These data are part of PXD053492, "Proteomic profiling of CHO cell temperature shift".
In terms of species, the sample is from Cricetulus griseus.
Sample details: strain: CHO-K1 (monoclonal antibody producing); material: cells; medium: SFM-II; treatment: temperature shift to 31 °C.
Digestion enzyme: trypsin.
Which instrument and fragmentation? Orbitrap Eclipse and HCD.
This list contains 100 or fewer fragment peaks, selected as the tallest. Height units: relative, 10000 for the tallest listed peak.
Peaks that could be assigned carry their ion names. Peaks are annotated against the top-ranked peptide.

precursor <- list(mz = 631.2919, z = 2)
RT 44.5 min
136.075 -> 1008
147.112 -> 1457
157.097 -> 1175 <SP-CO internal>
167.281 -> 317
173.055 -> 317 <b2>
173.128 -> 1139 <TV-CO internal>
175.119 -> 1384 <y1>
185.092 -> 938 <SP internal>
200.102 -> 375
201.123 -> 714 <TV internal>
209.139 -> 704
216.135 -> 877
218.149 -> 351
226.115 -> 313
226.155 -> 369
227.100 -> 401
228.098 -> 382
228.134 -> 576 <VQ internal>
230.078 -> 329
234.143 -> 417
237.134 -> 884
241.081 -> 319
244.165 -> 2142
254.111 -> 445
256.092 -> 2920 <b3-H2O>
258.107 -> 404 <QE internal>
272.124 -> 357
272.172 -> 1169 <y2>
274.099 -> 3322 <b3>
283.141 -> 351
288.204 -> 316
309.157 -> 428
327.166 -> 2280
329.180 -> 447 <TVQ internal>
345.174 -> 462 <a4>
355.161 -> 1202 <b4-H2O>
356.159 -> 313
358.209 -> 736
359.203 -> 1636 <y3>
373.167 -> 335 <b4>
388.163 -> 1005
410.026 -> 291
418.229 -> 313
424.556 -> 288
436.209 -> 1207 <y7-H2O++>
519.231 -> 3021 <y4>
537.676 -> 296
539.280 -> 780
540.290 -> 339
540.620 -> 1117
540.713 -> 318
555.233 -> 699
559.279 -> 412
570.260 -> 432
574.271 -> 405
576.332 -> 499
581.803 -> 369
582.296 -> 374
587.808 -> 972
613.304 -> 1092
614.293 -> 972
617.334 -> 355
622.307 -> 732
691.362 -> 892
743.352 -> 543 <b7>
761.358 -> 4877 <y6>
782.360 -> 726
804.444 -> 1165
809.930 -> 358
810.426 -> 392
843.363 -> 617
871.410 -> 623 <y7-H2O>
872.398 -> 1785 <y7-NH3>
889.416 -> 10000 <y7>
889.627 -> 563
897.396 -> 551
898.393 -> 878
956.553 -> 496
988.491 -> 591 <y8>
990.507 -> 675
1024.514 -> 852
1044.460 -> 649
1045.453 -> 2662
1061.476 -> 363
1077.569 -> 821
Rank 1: GDTVQEIC(+57.02)SPR
Reliability: 0.99
Modifications: carbamidomethylation on C8
Formula: C50H84N16O20S
Mass error: -6.0 ppm
Matched intensity: 50%
Cleavages seen: 8 of 10
Observed mass: 1260.569 Da
Order taken from the database: G1-D2, E6-I7